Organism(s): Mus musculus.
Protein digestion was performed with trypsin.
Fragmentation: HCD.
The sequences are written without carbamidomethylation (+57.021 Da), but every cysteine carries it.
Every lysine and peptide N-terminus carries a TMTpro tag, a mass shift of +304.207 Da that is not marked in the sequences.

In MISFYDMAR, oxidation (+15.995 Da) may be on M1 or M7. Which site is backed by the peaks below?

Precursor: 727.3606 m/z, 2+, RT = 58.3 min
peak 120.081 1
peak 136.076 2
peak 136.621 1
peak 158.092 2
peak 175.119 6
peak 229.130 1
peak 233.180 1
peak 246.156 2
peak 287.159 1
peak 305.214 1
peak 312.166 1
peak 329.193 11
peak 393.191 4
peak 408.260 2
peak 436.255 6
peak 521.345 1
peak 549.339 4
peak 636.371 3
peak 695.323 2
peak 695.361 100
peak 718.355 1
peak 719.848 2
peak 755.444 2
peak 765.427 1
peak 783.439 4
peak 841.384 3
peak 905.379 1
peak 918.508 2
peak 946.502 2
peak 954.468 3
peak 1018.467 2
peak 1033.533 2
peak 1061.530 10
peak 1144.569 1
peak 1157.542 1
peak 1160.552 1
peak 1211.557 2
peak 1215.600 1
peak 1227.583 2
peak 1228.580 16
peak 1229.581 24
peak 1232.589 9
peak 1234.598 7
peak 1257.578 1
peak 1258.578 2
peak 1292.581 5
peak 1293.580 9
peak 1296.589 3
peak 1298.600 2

M7 carries the modification: MISFYDM(ox)AR. M7, not M1, is consistent with y(3) at 393.191, b(1) at 436.255 and b(6) at 1061.530.

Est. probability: 99%
Peak labels: {"175.119": "y(1)", "246.156": "y(2)", "393.191": "y(3)", "905.379": "y(7)", "1018.467": "y(8)", "436.255": "b(1)", "549.339": "b(2)", "636.371": "b(3)", "783.439": "b(4)", "946.502": "b(5)", "1061.530": "b(6)", "158.092": "y(1)-NH3", "229.130": "y(2)-NH3", "329.193": "y(3)-CH4SO", "841.384": "y(7)-CH4SO", "954.468": "y(8)-CH4SO", "765.427": "b(4)-H2O", "1144.569": "b(7)-CH4SO", "1215.600": "b(8)-CH4SO", "408.260": "a(1)", "521.345": "a(2)", "755.444": "a(4)", "918.508": "a(5)", "1033.533": "a(6)", "695.361": "precursor-CH4SO^2", "718.355": "precursor-H2O^2", "120.081": "imm(F)", "136.076": "imm(Y)", "305.214": "tag ion"}